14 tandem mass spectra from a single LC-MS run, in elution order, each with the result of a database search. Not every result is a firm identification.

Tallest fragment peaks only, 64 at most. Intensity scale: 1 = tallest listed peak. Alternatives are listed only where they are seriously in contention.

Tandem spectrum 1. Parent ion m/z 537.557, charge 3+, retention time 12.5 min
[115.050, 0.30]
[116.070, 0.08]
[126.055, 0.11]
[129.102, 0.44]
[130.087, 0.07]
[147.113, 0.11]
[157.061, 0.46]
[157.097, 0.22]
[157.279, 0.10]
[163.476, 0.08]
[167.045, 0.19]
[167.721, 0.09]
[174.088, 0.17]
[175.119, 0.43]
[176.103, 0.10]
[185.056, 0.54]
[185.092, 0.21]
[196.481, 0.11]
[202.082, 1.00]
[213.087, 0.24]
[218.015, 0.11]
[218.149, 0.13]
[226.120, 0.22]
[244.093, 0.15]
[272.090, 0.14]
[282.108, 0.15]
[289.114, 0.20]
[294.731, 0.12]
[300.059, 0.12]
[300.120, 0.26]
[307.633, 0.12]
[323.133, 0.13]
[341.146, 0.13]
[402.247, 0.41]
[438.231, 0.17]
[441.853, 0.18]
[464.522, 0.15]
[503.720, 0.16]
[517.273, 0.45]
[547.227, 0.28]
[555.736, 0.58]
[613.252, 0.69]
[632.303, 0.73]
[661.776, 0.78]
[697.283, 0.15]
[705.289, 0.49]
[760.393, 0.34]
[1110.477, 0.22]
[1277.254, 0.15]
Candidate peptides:
- SNSPDSC[Methylthio]NKDDQVR | 0.99
Intensity explained: 67%; Cleavages seen: 9 of 13
Explained peaks: 157.097 [int. SP-CO], 174.088 [a2], 175.119 [y1], 185.056 [b2-NH3], 185.092 [int. SP], 202.082 [b2], 213.087 [int. PD], 244.093 [int. DQ], 272.090 [b3-NH3], 282.108 [int. SPD-H2O], 289.114 [b3], 300.120 [int. SPD], 402.247 [y3], 517.273 [y4], 547.227 [y9-NH3++], 555.736 [y9++], 613.252 [y10++], 632.303 [y5], 661.776 [y11++], 705.289 [y12++], 760.393 [y6], 1110.477 [y9]

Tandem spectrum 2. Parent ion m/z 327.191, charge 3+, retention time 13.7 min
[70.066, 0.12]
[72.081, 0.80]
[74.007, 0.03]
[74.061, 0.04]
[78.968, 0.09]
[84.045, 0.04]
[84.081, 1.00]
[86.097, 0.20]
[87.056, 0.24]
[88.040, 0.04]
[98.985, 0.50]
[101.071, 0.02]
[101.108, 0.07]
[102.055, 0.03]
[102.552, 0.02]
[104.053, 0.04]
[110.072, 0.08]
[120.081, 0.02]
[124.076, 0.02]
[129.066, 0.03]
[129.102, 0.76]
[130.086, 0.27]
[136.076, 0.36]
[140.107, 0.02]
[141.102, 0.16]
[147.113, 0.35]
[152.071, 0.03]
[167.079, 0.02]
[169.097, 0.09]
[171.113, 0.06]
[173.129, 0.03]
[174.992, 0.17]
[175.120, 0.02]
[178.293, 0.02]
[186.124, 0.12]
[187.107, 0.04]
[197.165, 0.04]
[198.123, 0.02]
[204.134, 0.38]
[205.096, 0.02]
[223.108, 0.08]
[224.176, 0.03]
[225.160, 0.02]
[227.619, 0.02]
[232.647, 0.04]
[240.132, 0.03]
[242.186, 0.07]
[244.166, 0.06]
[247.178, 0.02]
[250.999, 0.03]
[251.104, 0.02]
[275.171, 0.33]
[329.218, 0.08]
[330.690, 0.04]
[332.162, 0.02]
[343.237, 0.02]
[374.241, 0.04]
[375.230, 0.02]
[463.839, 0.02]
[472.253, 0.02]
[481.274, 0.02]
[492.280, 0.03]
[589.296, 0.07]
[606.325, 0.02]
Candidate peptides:
- KLSYNVAGK | 0.99
Intensity explained: 73%; Cleavages seen: 7 of 8
Explained peaks: 72.081 [immonium V], 74.061 [y1++], 84.081 [immonium K-NH3], 86.097 [immonium L/I], 87.056 [immonium N], 101.071 [int. AG-CO], 101.108 [a1], 129.066 [int. AG], 129.102 [y1-H2O], 130.086 [y1-NH3], 136.076 [immonium Y], 147.113 [y1], 171.113 [int. VA], 186.124 [y2-H2O], 187.107 [y2-NH3], 204.134 [y2], 223.108 [int. SY-CO], 224.176 [b2-H2O], 225.160 [b2-NH3], 242.186 [b2], 251.104 [int. SY], 275.171 [y3], 329.218 [b3], 374.241 [y4], 492.280 [b4], 589.296 [b5-NH3], 606.325 [b5]

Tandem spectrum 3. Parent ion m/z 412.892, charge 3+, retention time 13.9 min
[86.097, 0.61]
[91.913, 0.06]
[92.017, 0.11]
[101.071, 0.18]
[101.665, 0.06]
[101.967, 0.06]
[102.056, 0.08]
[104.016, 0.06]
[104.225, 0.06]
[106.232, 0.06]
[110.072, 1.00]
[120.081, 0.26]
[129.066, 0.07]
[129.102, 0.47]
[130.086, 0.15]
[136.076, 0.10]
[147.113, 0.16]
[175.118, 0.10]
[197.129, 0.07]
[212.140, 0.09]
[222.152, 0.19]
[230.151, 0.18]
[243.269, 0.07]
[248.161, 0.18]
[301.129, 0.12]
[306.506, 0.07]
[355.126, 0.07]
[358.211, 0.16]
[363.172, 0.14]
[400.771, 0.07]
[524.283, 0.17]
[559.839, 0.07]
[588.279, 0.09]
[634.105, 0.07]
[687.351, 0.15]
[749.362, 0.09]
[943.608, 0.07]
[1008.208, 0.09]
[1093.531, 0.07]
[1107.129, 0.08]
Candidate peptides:
- TKQIQENFTK | 0.90
Intensity explained: 42%; Cleavages seen: 4 of 9
Explained peaks: 86.097 [immonium L/I], 101.071 [immonium Q], 102.056 [immonium E], 120.081 [immonium F], 129.102 [y1-H2O], 130.086 [y1-NH3], 147.113 [y1], 212.140 [b2-H2O], 230.151 [b2], 248.161 [y2], 358.211 [b3]

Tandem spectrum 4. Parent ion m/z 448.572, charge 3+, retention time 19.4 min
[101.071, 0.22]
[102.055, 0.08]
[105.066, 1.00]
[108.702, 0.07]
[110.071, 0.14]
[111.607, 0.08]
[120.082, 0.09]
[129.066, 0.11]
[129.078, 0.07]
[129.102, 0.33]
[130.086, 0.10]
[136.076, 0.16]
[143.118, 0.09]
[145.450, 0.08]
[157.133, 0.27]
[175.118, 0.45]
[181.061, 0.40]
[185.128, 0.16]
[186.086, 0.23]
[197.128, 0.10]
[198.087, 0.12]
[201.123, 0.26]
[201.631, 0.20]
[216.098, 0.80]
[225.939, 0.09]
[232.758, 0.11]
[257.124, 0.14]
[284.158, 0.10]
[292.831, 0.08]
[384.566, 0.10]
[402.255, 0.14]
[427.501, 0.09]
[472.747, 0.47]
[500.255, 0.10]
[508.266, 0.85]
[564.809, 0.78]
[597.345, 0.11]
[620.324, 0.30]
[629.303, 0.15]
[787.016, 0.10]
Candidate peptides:
- SQLAGQLEDARR | 0.90
Intensity explained: 60%; Cleavages seen: 5 of 11
Explained peaks: 101.071 [immonium Q], 102.055 [immonium E], 129.066 [int. AG], 157.133 [int. LA-CO], 175.118 [y1], 185.128 [int. LA], 186.086 [int. GQ], 198.087 [b2-H2O], 201.631 [y3++], 216.098 [b2], 257.124 [int. AGQ], 402.255 [y3], 472.747 [y8++], 500.255 [y4-NH3], 508.266 [y9++], 564.809 [y10++], 620.324 [y11-NH3++], 629.303 [y5-NH3]

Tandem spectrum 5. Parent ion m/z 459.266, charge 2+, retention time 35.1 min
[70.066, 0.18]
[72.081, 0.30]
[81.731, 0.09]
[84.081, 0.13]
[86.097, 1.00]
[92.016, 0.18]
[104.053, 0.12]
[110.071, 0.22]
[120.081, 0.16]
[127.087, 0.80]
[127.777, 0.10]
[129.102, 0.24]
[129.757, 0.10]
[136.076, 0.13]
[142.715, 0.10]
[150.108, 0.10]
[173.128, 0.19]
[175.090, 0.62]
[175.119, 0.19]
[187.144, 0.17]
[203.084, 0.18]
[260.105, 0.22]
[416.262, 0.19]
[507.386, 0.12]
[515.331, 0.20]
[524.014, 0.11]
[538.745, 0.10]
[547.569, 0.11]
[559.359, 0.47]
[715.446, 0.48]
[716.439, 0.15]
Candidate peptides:
- AMGVGLITR | 0.99
Intensity explained: 48%; Cleavages seen: 4 of 8
Explained peaks: 72.081 [immonium V], 86.097 [immonium L/I], 104.053 [immonium M], 175.090 [a2], 175.119 [y1], 203.084 [b2], 260.105 [b3], 559.359 [y5], 715.446 [y7]

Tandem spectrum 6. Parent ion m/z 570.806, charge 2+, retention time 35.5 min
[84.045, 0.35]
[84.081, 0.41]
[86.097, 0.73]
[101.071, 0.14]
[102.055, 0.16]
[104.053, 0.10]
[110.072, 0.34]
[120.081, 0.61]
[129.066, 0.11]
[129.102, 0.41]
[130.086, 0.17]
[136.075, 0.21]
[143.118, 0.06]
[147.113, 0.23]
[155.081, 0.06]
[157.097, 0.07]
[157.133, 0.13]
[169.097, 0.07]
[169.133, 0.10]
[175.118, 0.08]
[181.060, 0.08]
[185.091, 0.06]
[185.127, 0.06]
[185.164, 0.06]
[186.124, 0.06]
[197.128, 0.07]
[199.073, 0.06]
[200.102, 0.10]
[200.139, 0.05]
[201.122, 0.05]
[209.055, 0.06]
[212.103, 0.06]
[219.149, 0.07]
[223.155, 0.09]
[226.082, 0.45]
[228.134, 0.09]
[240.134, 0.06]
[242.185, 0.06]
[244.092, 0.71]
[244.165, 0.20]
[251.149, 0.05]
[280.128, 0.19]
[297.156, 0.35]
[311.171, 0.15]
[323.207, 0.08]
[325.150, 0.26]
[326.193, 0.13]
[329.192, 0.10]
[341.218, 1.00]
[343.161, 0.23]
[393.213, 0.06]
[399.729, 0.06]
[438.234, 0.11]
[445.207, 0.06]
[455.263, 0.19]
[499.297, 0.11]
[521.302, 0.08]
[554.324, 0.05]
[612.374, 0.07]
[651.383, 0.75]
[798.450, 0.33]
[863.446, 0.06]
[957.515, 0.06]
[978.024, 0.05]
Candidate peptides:
- ENVFPVNPPK | 0.99
Intensity explained: 63%; Cleavages seen: 8 of 9
Explained peaks: 84.045 [immonium E-H2O], 84.081 [immonium K-NH3], 102.055 [a1], 120.081 [immonium F], 129.102 [y1-H2O], 130.086 [y1-NH3], 147.113 [y1], 169.133 [int. PV-CO], 197.128 [int. PV], 212.103 [int. NP], 226.082 [b2-H2O], 244.092 [b2], 244.165 [y2], 311.171 [int. PVN], 323.207 [y3-H2O], 325.150 [b3-H2O], 326.193 [y6++], 341.218 [y3], 343.161 [b3], 399.729 [y7++], 438.234 [y4-NH3], 455.263 [y4], 554.324 [y5], 651.383 [y6], 798.450 [y7]

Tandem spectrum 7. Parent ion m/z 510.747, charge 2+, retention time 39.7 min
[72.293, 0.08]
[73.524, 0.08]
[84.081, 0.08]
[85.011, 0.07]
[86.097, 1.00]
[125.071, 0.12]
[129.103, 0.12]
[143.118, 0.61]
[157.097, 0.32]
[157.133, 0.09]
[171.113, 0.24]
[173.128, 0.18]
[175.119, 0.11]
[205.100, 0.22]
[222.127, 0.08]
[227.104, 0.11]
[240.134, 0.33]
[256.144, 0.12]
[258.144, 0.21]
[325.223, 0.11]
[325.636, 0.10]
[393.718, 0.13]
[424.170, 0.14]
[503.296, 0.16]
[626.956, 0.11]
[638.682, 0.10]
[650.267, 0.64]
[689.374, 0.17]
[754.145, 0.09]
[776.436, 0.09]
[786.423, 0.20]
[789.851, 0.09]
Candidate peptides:
- GLSIPEC[Methylthio]QK | 0.99
Intensity explained: 57%; Cleavages seen: 4 of 8
Explained peaks: 84.081 [immonium K-NH3], 86.097 [immonium L/I], 129.103 [y1-H2O], 143.118 [a2], 171.113 [b2], 227.104 [int. PE], 240.134 [b3-H2O], 258.144 [b3], 325.636 [y5++], 424.170 [y3], 650.267 [y5]

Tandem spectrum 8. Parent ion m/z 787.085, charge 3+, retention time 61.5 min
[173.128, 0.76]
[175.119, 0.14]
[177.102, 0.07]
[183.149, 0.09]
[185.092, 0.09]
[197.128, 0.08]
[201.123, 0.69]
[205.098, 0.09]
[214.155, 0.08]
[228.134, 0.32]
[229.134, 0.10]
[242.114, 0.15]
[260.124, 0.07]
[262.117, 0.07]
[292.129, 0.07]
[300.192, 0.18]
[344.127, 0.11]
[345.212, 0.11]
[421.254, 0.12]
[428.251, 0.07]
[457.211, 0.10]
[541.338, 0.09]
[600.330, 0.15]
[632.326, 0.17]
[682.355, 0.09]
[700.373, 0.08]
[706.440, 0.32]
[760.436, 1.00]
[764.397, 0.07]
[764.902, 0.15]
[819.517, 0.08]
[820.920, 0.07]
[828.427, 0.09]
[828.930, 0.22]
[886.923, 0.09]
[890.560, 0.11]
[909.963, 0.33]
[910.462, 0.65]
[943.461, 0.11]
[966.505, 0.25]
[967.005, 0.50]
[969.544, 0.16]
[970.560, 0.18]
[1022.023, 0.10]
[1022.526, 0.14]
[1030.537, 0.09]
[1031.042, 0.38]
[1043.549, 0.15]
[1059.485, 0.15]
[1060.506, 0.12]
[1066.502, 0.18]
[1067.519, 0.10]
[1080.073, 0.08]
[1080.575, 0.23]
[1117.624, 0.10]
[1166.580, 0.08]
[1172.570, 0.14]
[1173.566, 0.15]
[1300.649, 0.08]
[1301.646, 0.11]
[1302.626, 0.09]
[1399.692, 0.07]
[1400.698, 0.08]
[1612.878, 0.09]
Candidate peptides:
- SLVQLYQQAERPADPIEFVR | 0.99
Intensity explained: 51%; Cleavages seen: 12 of 19
Explained peaks: 173.128 [a2], 175.119 [y1], 201.123 [b2], 300.192 [b3], 421.254 [y3], 428.251 [b4], 541.338 [b5], 600.330 [y10++], 700.373 [y12++], 760.436 [y6], 764.397 [y13++], 828.427 [y14++], 909.963 [y15++], 910.462 [y15++ isotope], 966.505 [y16++], 967.005 [y16++ isotope], 1022.023 [y17-NH3++], 1022.526 [y17-NH3++ isotope], 1030.537 [y17++], 1043.549 [y9], 1080.073 [y18++]

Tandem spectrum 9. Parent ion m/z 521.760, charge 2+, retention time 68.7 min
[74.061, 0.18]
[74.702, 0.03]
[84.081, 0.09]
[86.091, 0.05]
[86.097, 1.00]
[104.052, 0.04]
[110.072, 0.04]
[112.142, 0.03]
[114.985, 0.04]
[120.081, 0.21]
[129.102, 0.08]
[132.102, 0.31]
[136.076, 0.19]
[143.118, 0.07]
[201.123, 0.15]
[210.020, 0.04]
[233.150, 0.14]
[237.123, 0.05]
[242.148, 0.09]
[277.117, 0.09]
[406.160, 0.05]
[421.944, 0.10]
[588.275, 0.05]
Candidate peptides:
- AGLFEEYTL | 0.90
Intensity explained: 72%; Cleavages seen: 3 of 8
Explained peaks: 74.061 [immonium T], 86.097 [immonium L/I], 120.081 [immonium F], 132.102 [y1], 136.076 [immonium Y], 233.150 [y2], 242.148 [b3], 277.117 [int. FE], 406.160 [int. FEE]

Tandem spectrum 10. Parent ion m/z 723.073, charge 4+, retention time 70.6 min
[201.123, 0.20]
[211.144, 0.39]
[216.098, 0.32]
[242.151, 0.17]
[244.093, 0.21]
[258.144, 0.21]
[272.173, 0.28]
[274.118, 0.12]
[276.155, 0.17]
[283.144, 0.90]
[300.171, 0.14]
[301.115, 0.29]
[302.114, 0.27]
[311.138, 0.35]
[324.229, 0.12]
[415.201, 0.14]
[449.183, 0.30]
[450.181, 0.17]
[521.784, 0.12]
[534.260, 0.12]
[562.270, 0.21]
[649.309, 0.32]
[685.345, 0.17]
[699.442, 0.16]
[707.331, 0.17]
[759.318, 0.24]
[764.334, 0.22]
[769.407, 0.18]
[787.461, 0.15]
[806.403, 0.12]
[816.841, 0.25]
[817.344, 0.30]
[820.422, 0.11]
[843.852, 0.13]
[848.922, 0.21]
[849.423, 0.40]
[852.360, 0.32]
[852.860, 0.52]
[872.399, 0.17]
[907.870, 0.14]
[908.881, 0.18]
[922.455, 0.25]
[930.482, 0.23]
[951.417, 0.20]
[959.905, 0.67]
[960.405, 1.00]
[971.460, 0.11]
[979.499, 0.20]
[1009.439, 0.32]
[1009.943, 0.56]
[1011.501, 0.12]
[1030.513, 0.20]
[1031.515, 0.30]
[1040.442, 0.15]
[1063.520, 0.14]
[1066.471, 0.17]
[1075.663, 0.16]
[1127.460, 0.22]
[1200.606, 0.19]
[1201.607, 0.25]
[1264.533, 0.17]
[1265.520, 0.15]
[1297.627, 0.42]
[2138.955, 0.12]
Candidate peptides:
- YFFDWLVSQASGSHHSFETEEEEK | 0.90
Intensity explained: 47%; Cleavages seen: 10 of 23
Explained peaks: 216.098 [int. ASG], 258.144 [y2-H2O], 276.155 [y2], 283.144 [a2], 311.138 [b2], 449.183 [int. FDW], 759.318 [b5], 764.334 [y6], 816.841 [y14++], 817.344 [y14++ isotope], 843.852 [y15-NH3++], 852.360 [y15++], 852.860 [y15++ isotope], 872.399 [b6], 907.870 [y16-NH3++], 959.905 [y17++], 960.405 [y17++ isotope], 971.460 [b7], 1009.439 [y18++], 1009.943 [y18++ isotope], 1040.442 [y8], 1264.533 [y10]

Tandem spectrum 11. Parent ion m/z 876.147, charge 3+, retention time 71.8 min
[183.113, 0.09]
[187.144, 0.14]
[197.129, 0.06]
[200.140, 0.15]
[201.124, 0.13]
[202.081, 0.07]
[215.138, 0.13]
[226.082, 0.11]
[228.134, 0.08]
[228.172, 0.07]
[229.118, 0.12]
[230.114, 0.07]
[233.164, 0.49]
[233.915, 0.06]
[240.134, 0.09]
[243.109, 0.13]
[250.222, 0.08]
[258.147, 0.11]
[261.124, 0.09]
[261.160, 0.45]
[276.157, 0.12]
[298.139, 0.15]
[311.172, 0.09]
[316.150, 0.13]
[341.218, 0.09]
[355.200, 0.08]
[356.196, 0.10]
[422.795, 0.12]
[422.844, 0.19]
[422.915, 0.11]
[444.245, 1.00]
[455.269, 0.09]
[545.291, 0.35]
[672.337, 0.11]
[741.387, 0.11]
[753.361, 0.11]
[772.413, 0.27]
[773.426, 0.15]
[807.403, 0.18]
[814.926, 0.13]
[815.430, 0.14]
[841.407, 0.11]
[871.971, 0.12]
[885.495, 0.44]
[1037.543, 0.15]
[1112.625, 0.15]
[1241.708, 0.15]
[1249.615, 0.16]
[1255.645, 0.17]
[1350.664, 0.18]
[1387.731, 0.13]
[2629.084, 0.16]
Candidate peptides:
- IFIATQHPYTTIQNILNLTPAEK | 0.90
Intensity explained: 58%; Cleavages seen: 8 of 22
Explained peaks: 187.144 [int. TI-CO], 197.129 [int. TI-H2O], 200.140 [int. NI-CO], 215.138 [int. TI], 228.134 [int. NI], 230.114 [int. TQ], 233.164 [a2], 243.109 [int. QN], 258.147 [y2-H2O], 261.124 [int. PY], 261.160 [b2], 276.157 [y2], 298.139 [int. PAE], 341.218 [int. NIL], 444.245 [y4], 545.291 [y5], 772.413 [y7], 814.926 [b14++], 815.430 [b14++ isotope], 885.495 [y8], 1112.625 [y10], 1255.645 [b11-H2O]

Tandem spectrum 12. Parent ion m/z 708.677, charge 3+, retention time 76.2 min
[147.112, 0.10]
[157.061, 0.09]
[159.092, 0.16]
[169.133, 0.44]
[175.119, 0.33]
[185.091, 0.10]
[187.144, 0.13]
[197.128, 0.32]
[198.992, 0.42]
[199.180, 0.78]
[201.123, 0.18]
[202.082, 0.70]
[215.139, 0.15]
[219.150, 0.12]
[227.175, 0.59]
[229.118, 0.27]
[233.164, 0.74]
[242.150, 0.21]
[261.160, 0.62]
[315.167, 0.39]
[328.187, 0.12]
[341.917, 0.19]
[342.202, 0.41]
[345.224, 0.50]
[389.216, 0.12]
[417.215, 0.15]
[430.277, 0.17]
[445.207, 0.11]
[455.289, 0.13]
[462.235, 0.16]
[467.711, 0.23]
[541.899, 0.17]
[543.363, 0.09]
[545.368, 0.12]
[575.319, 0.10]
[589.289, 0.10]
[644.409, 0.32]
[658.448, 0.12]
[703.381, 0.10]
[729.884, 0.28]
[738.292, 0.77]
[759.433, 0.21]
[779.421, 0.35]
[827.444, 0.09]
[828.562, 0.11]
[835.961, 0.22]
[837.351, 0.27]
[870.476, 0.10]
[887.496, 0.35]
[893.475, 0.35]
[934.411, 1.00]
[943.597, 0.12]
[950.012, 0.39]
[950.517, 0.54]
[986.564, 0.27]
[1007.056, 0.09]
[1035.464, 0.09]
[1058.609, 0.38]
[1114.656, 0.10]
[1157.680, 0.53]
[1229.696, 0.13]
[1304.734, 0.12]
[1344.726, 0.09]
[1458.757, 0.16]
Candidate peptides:
- SNLFLQLDGTTPVC[Methylthio]EDIGR | 0.99
Intensity explained: 29%; Cleavages seen: 12 of 18
Explained peaks: 175.119 [y1], 202.082 [b2], 315.167 [b3], 345.224 [y3], 389.216 [int. FLQ], 445.207 [b4-NH3], 462.235 [b4], 467.711 [y8++], 575.319 [b5], 589.289 [y5], 703.381 [b6], 738.292 [y6], 837.351 [y7], 934.411 [y8], 1035.464 [y9]
Probably co-isolated: ILIDLVNDDKVQDTLAALR/3 at m/z 709.06, with 227.175 [b2], 430.277 [y4], 455.289 [b4], 543.363 [y5], 644.409 [y6], 759.433 [y7], 887.496 [y8], 986.564 [y9], 1114.656 [y10], 1458.757 [y13]

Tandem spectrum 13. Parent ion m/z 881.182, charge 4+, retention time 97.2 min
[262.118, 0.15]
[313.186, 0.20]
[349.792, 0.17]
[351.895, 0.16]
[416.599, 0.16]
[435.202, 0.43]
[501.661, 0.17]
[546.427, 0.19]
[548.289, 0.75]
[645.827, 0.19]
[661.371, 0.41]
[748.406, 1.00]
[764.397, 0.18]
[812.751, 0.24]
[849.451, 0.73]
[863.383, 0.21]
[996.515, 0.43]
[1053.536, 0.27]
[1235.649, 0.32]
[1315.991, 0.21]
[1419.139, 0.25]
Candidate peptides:
- KLADQC[Methylthio]TGLQGFLIFHSFGGGTGSGFTSLLMER | 0.90
Intensity explained: 64%; Cleavages seen: 8 of 32
Explained peaks: 262.118 [int. FGG], 435.202 [y3], 548.289 [y4], 661.371 [y5], 748.406 [y6], 849.451 [y7], 863.383 [b8], 996.515 [y8], 1053.536 [y9]

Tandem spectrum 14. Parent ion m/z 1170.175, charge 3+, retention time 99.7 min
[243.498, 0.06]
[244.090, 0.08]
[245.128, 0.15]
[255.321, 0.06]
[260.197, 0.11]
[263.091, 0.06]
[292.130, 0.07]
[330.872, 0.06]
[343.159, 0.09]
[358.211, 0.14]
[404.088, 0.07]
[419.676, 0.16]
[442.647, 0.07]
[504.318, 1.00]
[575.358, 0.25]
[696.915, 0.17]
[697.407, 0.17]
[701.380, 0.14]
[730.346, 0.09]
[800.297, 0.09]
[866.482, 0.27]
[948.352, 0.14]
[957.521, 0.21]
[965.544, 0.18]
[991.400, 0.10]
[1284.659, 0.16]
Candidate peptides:
- MEESEVNEVLQDC[Methylthio]LDAEDEDGFVQYAPFLK | 0.60
- another sequence or form | 0.40
Explained peaks: 244.090 [int. NE], 245.128 [int. PF], 260.197 [y2], 292.130 [int. QY], 343.159 [int. EVN], 358.211 [int. PFL], 504.318 [y4], 575.358 [y5], 866.482 [y7], 948.352 [b8], 965.544 [y8], 1284.659 [y11]

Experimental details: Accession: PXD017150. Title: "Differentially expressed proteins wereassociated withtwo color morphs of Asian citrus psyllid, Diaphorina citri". In terms of species, the sample is from Diaphorina citri. Digestion enzyme: trypsin. The peptides were measured on Q Exactive.